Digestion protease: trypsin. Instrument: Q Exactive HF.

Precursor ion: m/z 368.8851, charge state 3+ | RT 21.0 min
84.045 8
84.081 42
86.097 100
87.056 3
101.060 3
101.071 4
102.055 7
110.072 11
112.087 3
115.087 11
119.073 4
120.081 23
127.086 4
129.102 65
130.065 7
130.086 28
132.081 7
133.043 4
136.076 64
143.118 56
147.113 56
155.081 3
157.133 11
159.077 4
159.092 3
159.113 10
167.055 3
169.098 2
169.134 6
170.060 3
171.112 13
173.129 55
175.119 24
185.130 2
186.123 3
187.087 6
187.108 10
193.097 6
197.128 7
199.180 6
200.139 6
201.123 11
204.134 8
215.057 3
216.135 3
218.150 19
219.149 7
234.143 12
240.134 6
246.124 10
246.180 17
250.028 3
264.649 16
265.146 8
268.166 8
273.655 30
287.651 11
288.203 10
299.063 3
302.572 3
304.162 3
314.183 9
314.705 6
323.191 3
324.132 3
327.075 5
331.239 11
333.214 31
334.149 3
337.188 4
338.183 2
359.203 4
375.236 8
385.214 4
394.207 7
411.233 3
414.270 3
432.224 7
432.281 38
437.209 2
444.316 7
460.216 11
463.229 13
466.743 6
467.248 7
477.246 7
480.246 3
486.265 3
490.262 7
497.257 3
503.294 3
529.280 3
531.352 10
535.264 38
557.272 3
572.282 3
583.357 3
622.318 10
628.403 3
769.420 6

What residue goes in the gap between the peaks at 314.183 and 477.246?
gap=163.063; residue=tyrosine (Y); residue mass=163.063

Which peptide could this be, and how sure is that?
QKGYPVVSVK (99%)

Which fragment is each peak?
imm(Q-NH3) 84.045
imm(K-NH3) 84.081
a1+ 101.071
b2-H2O++ 120.081
y1-H2O+ 129.102
y1-NH3+ 130.086
imm(Y) 136.076
y1+ 147.113
b2-NH3+ 240.134
y2+ 246.180
b5++ 287.651
b3+ 314.183
y6++ 314.705
y3+ 333.214
b6++ 337.188
y4-H2O+ 414.270
y4+ 432.281
b4-NH3+ 460.216
b4+ 477.246
y5+ 531.352
b5-NH3+ 557.272
y6+ 628.403